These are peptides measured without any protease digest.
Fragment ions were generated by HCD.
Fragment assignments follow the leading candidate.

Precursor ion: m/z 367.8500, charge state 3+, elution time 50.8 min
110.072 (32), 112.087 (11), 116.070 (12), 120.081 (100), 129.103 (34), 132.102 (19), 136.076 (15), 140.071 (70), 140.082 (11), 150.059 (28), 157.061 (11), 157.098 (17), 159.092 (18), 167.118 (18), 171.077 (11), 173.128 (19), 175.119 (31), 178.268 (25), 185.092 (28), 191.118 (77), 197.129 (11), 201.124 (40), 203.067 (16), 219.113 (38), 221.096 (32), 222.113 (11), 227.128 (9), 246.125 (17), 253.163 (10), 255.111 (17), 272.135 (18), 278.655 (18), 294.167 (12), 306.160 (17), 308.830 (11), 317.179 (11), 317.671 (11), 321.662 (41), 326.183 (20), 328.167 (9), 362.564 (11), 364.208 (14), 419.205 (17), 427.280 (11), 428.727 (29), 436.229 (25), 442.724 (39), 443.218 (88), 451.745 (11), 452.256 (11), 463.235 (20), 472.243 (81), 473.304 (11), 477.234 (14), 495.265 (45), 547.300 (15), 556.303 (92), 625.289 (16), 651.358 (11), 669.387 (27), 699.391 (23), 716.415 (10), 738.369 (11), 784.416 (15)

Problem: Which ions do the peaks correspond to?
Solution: 150.059 y1 +M, 306.160 y2 +R, 443.218 y3 +H, 222.113 y3^2, 556.303 y4 +L, 278.655 y4^2, 669.387 y5 +I, 784.416 y6 +D, 436.229 y7^2 +S, 110.072 imm(H), 112.087 imm(R-NH3)

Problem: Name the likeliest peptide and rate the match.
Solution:
1. ETSDILHRM (confidence 0.99)